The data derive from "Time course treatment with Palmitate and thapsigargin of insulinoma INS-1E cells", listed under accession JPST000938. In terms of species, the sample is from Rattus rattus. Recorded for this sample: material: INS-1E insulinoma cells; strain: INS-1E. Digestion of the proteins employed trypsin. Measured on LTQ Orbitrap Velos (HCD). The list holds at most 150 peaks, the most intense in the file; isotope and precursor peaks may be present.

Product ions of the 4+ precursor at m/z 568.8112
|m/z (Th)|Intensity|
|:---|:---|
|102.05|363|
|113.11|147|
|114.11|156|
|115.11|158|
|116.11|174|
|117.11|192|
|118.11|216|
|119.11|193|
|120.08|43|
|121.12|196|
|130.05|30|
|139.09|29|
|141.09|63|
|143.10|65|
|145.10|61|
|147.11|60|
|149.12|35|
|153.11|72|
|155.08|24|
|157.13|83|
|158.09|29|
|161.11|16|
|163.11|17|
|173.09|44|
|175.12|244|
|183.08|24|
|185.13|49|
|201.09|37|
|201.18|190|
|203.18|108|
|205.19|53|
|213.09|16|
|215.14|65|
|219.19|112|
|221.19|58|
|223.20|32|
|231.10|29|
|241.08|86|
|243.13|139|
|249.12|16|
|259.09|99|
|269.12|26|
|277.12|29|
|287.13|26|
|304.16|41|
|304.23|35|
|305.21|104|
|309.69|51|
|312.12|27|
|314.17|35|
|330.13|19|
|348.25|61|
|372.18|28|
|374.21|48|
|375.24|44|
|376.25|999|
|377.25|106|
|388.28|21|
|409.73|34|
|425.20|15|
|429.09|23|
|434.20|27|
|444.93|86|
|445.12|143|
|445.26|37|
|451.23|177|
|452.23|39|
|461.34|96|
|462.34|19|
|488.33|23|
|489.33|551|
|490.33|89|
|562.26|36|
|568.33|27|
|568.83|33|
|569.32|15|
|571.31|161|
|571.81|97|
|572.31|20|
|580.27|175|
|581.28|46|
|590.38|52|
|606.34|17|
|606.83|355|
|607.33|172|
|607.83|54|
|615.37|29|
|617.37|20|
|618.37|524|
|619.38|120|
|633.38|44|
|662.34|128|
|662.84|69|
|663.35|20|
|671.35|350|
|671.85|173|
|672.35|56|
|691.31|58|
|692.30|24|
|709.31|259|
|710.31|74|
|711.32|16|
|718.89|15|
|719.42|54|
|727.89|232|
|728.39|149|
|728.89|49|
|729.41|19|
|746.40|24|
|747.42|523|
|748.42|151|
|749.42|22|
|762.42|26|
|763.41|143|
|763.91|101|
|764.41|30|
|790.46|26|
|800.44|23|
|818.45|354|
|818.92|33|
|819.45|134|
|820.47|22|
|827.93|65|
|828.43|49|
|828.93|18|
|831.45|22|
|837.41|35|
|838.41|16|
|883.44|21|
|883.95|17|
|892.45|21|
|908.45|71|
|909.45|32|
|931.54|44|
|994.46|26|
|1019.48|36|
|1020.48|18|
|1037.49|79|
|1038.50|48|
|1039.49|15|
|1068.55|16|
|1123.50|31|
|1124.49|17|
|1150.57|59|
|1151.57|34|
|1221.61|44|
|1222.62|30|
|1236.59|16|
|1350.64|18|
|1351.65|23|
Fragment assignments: 175.12 -> y1 +R, 304.16 -> y2 +E, 451.23 -> y3 +F, 580.27 -> y4 +E, 709.31 -> y5 +E, 571.31 -> y6^2 +K(+304.21), 606.83 -> y7^2 +A, 671.35 -> y8^2 +E, 727.89 -> y9^2 +L, 763.41 -> y10^2 +A, 827.93 -> y11^2 +E, 892.45 -> y12^2 +E, 376.25 -> b1 +(+304.21)-A, 489.33 -> b2 +L, 618.37 -> b3 +E, 747.42 -> b4 +E, 818.45 -> b5 +A, 931.54 -> b6 +L, 158.09 -> y1-NH3, 287.13 -> y2-NH3, 434.20 -> y3-NH3, 562.26 -> y4-H2O, 691.31 -> y5-H2O, 662.34 -> y8-H2O^2, 718.89 -> y9-H2O^2, 818.92 -> y11-H2O^2, 883.44 -> y12-H2O^2, 729.41 -> b4-H2O, 800.44 -> b5-H2O, 348.25 -> a1, 461.34 -> a2, 590.38 -> a3, 719.42 -> a4, 790.46 -> a5, 157.13 -> int AL-CO, 173.09 -> int EA-CO, 183.08 -> int EA-H2O, 185.13 -> int AL, 201.09 -> int EA, 215.14 -> int LE-CO, 231.10 -> int EE-CO, 241.08 -> int EE-H2O, 243.13 -> int LE, 249.12 -> int EF-CO, 259.09 -> int EE, 277.12 -> int EF, 312.12 -> int EEA-H2O, 314.17 -> int EAL, 330.13 -> int EEA, 372.18 -> int LEE, 615.37 -> int EAK(+304.21)-H2O, 633.38 -> int EAK(+304.21), 762.42 -> int EAK(+304.21)E, 102.05 -> imm(E), 305.21 -> tag ion, 113.11 -> tag reporter, 114.11 -> tag reporter, 115.11 -> tag reporter, 116.11 -> tag reporter, 117.11 -> tag reporter, 118.11 -> tag reporter, 119.11 -> tag reporter, 121.12 -> tag reporter, 377.25 -> b1 M+1, 452.23 -> y3 M+1, 462.34 -> a2 M+1, 490.33 -> b2 M+1, 571.81 -> y6^2 M+1, 572.31 -> y6^2 M+2, 581.28 -> y4 M+1, 607.33 -> y7^2 M+1, 607.83 -> y7^2 M+2, 619.38 -> b3 M+1, 662.84 -> y8-H2O^2 M+1, 663.35 -> y8-H2O^2 M+2, 671.85 -> y8^2 M+1, 672.35 -> y8^2 M+2, 692.30 -> y5-H2O M+1, 710.31 -> y5 M+1, 711.32 -> y5 M+2, 728.39 -> y9^2 M+1, 728.89 -> y9^2 M+2, 748.42 -> b4 M+1, 749.42 -> b4 M+2, 763.91 -> y10^2 M+1, 764.41 -> y10^2 M+2, 819.45 -> b5 M+1, 820.47 -> b5 M+2, 828.43 -> y11^2 M+1, 828.93 -> y11^2 M+2, 883.95 -> y12-H2O^2 M+1
Sequence: (+304.21)-ALEEALEAK(+304.21)EEFER
Probability correct: 0.99
Chemical formula: C86[13C]14H162N24[15N]2O33; Calculated mass: 2271.2208 Da; Error: -2.2 ppm; Intensity explained: 81%; Backbone bonds with an ion: 13 of 13; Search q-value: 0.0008; Source protein: Myosin-10 (Myh10, Q9JLT0); Order taken from the database: none